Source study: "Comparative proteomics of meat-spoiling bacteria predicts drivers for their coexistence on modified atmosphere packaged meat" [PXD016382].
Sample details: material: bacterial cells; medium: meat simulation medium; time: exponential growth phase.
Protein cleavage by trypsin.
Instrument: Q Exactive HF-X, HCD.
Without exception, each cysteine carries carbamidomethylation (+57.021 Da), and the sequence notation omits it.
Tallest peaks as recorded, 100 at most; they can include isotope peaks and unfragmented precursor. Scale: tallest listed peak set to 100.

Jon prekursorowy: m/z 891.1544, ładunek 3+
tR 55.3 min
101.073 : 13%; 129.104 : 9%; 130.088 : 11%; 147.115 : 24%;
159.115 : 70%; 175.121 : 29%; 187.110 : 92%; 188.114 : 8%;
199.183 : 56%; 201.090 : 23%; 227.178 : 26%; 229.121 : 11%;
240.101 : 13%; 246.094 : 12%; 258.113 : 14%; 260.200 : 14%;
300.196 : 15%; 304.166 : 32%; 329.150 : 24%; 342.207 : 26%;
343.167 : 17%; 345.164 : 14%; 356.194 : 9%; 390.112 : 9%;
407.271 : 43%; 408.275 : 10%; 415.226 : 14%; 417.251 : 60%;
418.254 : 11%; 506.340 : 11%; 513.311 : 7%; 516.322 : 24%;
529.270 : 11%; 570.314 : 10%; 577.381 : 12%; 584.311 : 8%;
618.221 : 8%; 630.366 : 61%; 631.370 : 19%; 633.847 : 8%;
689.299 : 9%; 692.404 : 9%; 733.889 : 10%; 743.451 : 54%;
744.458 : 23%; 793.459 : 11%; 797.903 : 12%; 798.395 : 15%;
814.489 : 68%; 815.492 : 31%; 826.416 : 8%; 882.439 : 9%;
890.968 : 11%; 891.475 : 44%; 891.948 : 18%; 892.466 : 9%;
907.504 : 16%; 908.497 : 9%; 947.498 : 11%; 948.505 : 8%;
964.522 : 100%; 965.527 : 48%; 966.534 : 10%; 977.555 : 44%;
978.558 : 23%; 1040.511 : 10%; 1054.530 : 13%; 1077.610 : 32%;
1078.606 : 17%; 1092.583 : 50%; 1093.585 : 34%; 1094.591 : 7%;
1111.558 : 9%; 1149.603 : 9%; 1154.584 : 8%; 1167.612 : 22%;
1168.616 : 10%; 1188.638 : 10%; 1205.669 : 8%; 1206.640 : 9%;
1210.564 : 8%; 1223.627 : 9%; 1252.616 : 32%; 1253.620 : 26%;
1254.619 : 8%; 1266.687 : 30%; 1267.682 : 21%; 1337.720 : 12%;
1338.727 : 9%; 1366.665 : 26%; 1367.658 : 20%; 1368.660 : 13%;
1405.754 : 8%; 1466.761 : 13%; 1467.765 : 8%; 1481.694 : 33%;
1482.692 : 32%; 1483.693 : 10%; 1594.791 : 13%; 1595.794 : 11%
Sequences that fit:
* LIDVTNSHSSLVAEQLGNTDAVFIK (prob. 90%)
Formula: C117H191N31O40 | Calculated mass: 2670.3865 Da | Backbone bonds with an ion: 17 of 24 | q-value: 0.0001 | Organism: Carnobacterium maltaromaticum | Precursor neutral mass: 2670.441 Da
Peak identities: y1 147.115 | y2 260.200 | y3 407.271 | y4 506.340 | y5 577.381 | y6 692.404 | y7 793.459 | y8 907.504 | y9 964.522 | y10 1077.610 | y11 1205.669 | y13 1405.754 | b2 227.178 | b3 342.207 | b10 1054.530 | b11 1167.612 | b11++ 584.311 | b12 1266.687 | b12++ 633.847 | b13 1337.720 | b14 1466.761 | b14++ 733.889 | y1-H2O 129.104 | y1-NH3 130.088 | y9-NH3 947.498 | y11-NH3 1188.638 | b11-H2O 1149.603 | a2 199.183 | internal SLV 300.196 | internal AEQ 329.150 | immonium Q 101.073 | y3 isotope 408.275 | y9-NH3 isotope 948.505 | y9 isotope 965.527 | y9 2nd isotope 966.534 | y10 isotope 1078.606 | b11 isotope 1168.616 | b12 isotope 1267.682 | b13 isotope 1338.727 | b14 isotope 1467.765